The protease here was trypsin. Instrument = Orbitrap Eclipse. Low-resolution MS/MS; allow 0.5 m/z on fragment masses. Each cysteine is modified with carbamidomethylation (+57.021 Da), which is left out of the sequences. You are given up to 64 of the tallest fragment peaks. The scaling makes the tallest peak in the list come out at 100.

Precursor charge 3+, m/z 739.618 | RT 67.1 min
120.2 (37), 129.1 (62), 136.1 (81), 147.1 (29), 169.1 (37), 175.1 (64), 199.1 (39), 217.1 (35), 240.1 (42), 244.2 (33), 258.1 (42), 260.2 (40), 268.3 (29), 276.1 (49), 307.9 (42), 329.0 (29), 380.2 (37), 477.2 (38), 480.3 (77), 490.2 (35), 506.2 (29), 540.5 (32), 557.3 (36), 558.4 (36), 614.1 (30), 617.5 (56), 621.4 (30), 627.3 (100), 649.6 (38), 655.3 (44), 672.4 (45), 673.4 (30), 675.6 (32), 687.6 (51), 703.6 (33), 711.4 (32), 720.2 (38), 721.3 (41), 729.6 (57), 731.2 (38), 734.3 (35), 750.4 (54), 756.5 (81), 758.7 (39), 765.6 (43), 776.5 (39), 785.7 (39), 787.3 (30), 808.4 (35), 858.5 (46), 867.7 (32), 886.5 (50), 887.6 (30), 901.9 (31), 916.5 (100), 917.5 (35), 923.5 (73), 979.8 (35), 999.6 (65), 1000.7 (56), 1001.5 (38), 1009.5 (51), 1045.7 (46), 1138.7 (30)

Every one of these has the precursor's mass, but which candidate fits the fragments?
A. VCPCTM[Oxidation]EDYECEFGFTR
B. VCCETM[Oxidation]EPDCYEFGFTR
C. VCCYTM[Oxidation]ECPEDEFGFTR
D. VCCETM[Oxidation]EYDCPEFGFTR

A. Match counts for b and y ions: 11 for A, 9 for B, 8 for C and 7 for D.

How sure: confident
Peak assignments: 120.2 (immonium F), 136.1 (immonium Y), 175.1 (y1+), 260.2 (b2+), 276.1 (y2+), 329.0 (a3+), 480.3 (y4+), 627.3 (y5+), 731.2 (b11++), 756.5 (y6+), 916.5 (y7+), 917.5 (y7+ isotope), 979.8 (y15++), 1009.5 (b8+), 1045.7 (y8+)